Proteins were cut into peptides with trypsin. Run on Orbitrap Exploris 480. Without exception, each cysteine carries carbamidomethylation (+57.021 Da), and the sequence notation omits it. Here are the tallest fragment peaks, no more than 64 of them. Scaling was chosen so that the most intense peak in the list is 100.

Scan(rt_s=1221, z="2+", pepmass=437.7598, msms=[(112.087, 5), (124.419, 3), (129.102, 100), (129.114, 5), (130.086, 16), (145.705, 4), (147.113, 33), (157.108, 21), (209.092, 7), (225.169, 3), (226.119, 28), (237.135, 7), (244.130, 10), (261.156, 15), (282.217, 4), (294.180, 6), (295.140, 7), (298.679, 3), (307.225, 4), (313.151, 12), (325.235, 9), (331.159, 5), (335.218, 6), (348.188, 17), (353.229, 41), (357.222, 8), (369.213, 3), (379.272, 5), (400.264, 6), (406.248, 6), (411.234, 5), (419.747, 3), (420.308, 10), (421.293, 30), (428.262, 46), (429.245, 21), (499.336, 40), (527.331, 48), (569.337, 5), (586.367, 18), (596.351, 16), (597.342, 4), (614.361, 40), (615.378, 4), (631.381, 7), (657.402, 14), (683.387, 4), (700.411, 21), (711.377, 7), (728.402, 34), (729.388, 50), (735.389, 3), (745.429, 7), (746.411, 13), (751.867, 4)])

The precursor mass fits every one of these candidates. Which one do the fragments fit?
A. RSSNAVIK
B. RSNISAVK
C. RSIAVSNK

Answer: C
Counting the matched b and y ions gives 3 for A, 3 for B and 9 for C.

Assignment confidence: very high
Annotation: 112.09 imm(R-NH3) | 129.10 y1-H2O | 129.11 a1 | 130.09 y1-NH3 | 147.11 y1 | 244.13 y2-NH3 | 261.16 y2 | 298.68 b6-H2O^2+ | 331.16 y3-NH3 | 348.19 y3 | 357.22 b3 | 400.26 a4 | 411.23 b4-NH3 | 428.26 b4 | 429.25 precursor-NH3^2+ | 499.34 a5 | 527.33 b5 | 586.37 a6 | 596.35 b6-H2O | 597.34 b6-NH3 | 614.36 b6 | 631.38 y6 | 700.41 a7 | 711.38 b7-NH3 | 728.40 b7